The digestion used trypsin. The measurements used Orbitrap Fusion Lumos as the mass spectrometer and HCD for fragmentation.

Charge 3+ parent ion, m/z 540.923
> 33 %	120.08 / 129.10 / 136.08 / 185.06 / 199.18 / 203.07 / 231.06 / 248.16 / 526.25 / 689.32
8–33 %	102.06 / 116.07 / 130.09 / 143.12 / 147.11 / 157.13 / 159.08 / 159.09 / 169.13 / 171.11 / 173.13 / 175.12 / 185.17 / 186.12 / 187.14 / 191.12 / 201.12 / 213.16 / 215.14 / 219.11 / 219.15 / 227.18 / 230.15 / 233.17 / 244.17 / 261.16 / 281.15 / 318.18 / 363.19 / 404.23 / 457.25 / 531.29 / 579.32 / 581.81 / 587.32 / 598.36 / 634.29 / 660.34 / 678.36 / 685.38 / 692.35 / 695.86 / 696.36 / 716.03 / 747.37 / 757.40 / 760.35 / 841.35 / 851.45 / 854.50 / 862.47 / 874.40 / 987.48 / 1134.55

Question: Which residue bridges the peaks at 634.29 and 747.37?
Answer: They sit 113.08 apart, and that matches leucine or isoleucine (L/I) (residue mass 113.08).

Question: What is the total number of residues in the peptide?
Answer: It has 14 residues.

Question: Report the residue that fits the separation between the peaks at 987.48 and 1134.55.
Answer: gap=147.07; residue=phenylalanine (F); residue mass=147.07

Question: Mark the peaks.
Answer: y1 +K 147.11 | y3 +ES 363.19 | y4 +Y 526.25 | y5 +Y 689.32 | y6 +A 760.35 | y7 +N 874.40 | y8 +L 987.48 | y9 +F 1134.55 | y11(2+) +GK 660.34 | y12(2+) +A 695.86 | b2 +DD 231.06 | b6 634.29 | b7 +L 747.37 | y1-18 129.10 | y1-17 130.09 | a2 203.07 | int AGKF 404.23 | imm. E 102.06 | imm. F 120.08 | imm. Y 136.08 | y12(2+)+i 696.36

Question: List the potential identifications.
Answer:
1) DDAGKFLNAYYESK | 0.99

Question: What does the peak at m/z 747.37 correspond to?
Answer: At m/z 747.37 the ion is b7, which denotes the first 7 residues (DDAGKFL), charge 1+.

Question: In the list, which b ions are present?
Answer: b2, b6 and b7.

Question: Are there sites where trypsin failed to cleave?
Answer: The sequence shows 1: after K5.

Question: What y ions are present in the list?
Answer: y1, y3, y4, y5, y6, y7, y8, y9, y11 and y12.